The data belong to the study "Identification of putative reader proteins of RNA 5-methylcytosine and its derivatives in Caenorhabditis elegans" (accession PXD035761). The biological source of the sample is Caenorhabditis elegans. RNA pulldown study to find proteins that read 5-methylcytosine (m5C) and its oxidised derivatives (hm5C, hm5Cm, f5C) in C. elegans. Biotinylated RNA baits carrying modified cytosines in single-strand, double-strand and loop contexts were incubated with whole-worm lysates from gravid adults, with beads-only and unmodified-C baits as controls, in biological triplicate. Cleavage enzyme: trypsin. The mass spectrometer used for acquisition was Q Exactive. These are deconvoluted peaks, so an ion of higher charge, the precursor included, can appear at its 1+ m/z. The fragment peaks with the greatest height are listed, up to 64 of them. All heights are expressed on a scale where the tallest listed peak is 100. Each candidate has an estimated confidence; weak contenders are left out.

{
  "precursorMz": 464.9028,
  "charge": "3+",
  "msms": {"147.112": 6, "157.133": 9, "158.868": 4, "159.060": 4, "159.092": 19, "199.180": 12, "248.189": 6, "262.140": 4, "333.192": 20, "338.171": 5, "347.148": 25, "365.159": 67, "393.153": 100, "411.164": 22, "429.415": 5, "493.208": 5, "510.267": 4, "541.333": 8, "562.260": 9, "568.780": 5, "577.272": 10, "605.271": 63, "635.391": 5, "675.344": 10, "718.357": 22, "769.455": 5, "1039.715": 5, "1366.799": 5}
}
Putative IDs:
  RTMSELLNDWK (prob. 99%)
Modified residues: none
Molecular formula: C60H97N17O19S
Calculated mass: 1391.6867 Da
Bond coverage: 5 of 10
Observed mass: 1391.687 Da
Peaks accounted for: y1 147.11, imm. W 159.09, y2 333.19, y4 562.26, a5 577.27, b5 605.27, y5 675.34, b6 718.36